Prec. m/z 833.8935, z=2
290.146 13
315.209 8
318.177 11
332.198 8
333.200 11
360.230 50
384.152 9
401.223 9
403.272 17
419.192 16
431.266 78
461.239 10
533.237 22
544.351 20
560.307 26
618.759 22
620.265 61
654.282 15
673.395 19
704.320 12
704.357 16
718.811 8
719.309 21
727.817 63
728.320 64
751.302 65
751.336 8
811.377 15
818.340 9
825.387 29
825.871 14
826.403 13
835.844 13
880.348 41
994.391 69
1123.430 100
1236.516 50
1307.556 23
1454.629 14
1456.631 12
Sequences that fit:
1. IVFAIENEMSNEDR (prob. 99%)
PTMs: none
Molecular formula: C70H111N19O26S
Error: +3.4 ppm
Share of listed intensity explained: 83%
Backbone bonds with an ion: 11 of 13
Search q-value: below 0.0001
Observed mass: 1665.772 Da
Fragment ions:
m/z 290.15: y2
m/z 419.19: y3
m/z 533.24: y4
m/z 620.27: y5
m/z 751.30: y6
m/z 880.35: y7
m/z 994.39: y8
m/z 1123.43: y9
m/z 1236.52: y10
m/z 618.76: y10++
m/z 1307.56: y11
m/z 654.28: y11++
m/z 1454.63: y12
m/z 727.82: y12++
m/z 360.23: b3
m/z 431.27: b4
m/z 544.35: b5
m/z 673.40: b6
m/z 718.81: y12-H2O++
m/z 719.31: y12-NH3++
m/z 403.27: a4
m/z 825.39: prec-NH3++
m/z 332.20: int FAI
m/z 461.24: int FAIE
m/z 728.32: y12++ 13C

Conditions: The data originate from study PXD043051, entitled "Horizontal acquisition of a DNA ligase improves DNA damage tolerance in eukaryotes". The sample material stems from Adineta vaga. Cleaved with trypsin. Spectra from timsTOF Pro.